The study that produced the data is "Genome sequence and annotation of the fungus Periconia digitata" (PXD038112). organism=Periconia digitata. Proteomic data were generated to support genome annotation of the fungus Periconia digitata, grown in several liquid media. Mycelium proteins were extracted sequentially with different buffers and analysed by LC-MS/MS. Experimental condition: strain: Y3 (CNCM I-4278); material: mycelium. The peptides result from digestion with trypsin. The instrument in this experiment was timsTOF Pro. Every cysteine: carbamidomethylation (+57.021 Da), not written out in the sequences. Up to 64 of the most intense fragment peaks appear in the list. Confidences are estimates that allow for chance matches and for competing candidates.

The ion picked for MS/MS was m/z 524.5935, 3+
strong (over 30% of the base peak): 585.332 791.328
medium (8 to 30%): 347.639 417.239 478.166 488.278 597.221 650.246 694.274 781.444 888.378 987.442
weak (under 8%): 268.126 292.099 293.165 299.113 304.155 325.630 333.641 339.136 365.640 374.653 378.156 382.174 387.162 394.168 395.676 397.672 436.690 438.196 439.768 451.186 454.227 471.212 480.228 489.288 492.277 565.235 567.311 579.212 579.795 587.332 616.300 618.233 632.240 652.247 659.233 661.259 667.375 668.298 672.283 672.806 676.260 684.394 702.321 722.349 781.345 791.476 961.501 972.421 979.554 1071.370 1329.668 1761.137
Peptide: ENHDTPPPVPALER (prob. 99%)
PTMs: none
Precursor mass error: -9.7 ppm
Matched intensity: 69%
Bond coverage: 8 of 13
Residues the ladder does not order: E1-T5, E13-R14
Matched peaks: 293.165: y5++; 299.113: b5++; 304.155: y2; 347.639: b6++; 387.162: b7-H2O++; 417.239: y3; 451.186: internal HDTP; 478.166: b4-H2O; 488.278: y4; 567.311: y5-H2O; 579.212: b5-H2O; 585.332: y5; 597.221: b5; 667.375: y6-NH3; 676.260: b6-H2O; 684.394: y6; 694.274: b6; 781.444: y7; 791.328: b7; 888.378: b8; 987.442: b9